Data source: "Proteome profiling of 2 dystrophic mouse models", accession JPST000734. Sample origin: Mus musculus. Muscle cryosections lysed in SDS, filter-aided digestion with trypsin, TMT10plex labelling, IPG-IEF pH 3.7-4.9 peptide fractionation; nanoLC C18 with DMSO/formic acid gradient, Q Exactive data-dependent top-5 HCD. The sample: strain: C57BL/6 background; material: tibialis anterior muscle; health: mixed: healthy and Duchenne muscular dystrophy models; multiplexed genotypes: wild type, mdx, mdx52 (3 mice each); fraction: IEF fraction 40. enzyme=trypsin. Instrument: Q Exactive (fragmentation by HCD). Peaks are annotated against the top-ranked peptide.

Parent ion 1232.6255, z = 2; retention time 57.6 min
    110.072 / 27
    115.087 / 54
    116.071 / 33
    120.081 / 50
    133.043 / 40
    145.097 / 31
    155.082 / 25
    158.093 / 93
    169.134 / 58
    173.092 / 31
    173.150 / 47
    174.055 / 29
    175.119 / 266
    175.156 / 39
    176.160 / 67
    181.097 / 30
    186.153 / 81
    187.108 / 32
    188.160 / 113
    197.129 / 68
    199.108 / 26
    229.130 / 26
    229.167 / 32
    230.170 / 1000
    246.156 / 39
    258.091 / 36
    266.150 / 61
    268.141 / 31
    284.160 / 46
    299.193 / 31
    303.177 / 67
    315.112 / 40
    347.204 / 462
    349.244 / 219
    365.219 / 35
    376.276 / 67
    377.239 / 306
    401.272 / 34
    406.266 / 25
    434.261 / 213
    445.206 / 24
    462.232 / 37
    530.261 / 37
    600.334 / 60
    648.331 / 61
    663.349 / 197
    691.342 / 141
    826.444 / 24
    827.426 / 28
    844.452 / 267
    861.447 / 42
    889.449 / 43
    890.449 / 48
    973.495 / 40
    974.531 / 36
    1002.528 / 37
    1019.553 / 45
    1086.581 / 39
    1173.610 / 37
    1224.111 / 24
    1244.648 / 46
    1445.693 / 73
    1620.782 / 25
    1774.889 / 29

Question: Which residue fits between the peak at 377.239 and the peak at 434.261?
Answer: gap=57.022; residue=glycine (G); residue mass=57.021

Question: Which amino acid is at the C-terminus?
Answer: R = arginine.

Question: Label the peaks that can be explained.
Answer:
175.119	y1 +R
246.156	y2 +A
347.204	y3 +T
462.232	y4 +D
648.331	y6 +SV
844.452	y8 +PV
973.495	y9 +E
1086.581	y10 +L
1173.610	y11 +S
1244.648	y12 +A
377.239	b1 +(tmt)-F
434.261	b2 +G
691.342	b4 +PC(cam)
889.449	b6 +PT
1002.528	b7 +L
1620.782	b12
158.093	y1-17
229.130	y2-17
445.206	y4-17
826.444	y8-18
827.426	y8-17
1445.693	y13-17
349.244	a1
406.266	a2
663.349	a4
861.447	a6
974.531	a7
1224.111	p-17^2
145.097	TA-28 internal
155.082	GP internal
169.134	PV-28 internal
173.092	TA internal
181.097	PT-18 internal
187.108	VS internal
197.129	PV internal
199.108	PT internal
258.091	PC(cam) internal
266.150	PVS-18 internal
284.160	PVS internal
315.112	GPC(cam) internal
530.261	PTLW(diox) internal
120.081	imm F
133.043	imm C(cam)
230.170	tag ion
890.449	b6 isotope

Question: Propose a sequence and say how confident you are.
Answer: (tmt)-FGPC(cam)PTLW(diox)ASLEPVSVDTAR
Assignment confidence: good